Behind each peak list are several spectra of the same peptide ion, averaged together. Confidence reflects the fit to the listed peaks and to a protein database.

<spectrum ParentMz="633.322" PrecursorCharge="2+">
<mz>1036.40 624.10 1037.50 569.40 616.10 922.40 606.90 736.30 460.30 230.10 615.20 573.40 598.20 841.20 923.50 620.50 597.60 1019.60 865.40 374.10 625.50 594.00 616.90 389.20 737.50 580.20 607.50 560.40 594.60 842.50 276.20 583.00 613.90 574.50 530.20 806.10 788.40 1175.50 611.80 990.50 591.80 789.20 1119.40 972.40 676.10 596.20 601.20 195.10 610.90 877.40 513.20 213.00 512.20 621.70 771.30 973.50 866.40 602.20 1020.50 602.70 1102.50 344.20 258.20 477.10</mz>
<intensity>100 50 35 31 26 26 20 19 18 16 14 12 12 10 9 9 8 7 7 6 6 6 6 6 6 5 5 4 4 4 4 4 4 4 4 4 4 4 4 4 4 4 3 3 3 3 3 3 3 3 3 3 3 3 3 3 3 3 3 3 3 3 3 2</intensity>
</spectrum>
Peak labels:
  276.20 y2+
  389.20 y3+
  460.30 y4+
  573.40 y5+
  736.30 y6+
  865.40 y7+
  922.40 y8+
  1036.40 y9+
  230.10 b2+
  344.20 b3+
  530.20 b5+
  877.40 b8+
  990.50 b9+
  1119.40 b10+
  213.00 b2-NH3+
  512.20 b5-H2O+
  513.20 b5-NH3+
  788.40 b7-H2O+
  972.40 b9-H2O+
  1102.50 b10-NH3+
  624.10 prec-H2O++
  574.50 y5+ isotope
  866.40 y7+ isotope
  923.50 y8+ isotope
  1037.50 y9+ isotope
Candidates, best first: {"TQNGEYIALEK": "99%"}
Formula: C55H88N14O20
Calculated monoisotopic mass: 1264.6299 Da
Explained intensity: 58%
Backbone bonds with an ion: 9 of 10
Taxon: Schizosaccharomyces pombe

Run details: This one is from Schizosaccharomyces pombe. Fragmentation = CID. Fragments were measured at unit resolution, so match them within 0.5 m/z.